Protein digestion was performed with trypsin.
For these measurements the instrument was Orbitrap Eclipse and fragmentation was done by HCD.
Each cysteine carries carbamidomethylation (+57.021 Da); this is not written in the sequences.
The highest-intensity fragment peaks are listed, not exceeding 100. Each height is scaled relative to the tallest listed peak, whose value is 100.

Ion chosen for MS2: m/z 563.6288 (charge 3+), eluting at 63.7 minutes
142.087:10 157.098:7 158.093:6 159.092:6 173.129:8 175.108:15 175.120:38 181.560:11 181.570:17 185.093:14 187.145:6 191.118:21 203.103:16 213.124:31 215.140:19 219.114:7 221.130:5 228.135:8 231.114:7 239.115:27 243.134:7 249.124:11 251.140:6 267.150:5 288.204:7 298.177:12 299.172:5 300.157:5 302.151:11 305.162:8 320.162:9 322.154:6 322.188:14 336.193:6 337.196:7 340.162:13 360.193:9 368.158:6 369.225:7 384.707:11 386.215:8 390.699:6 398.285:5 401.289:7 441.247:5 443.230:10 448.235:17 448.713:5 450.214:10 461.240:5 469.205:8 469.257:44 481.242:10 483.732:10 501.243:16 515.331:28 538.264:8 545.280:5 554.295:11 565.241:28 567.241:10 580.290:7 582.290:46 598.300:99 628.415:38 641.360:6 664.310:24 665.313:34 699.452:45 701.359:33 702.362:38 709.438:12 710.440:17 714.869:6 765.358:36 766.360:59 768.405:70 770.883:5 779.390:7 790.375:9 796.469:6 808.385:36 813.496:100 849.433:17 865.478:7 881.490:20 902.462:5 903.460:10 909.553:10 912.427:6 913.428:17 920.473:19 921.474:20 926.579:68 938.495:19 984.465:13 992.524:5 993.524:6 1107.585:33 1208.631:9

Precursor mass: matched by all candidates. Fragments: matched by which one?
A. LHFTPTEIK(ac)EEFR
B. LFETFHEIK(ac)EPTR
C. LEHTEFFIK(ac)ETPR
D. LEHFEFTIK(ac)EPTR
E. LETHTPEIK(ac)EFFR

(E)

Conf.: confident
Explained peaks: 158.093 y1-NH3 | 175.120 y1 | 215.140 a2 | 243.134 b2 | 305.162 y2-NH3 | 322.154 int(THT-H2O) | 322.188 y2 | 340.162 int(THT) | 368.158 int(ETH) | 384.707 y5 2+ | 441.247 y6 2+ | 461.240 b8 2+ | 469.205 int(ETHT) | 469.257 y3 | 481.242 b4 | 554.295 y8 2+ | 580.290 y4-H2O | 582.290 b5 | 598.300 y4 | 714.869 y11-H2O 2+ | 768.405 y5 | 779.390 y12-H2O 2+ | 790.375 b7-H2O | 808.385 b7 | 881.490 y6 | 903.460 b8-H2O | 921.474 b8 | 992.524 y7-H2O | 993.524 y7-H2O isotope | 1107.585 y8 | 1208.631 y9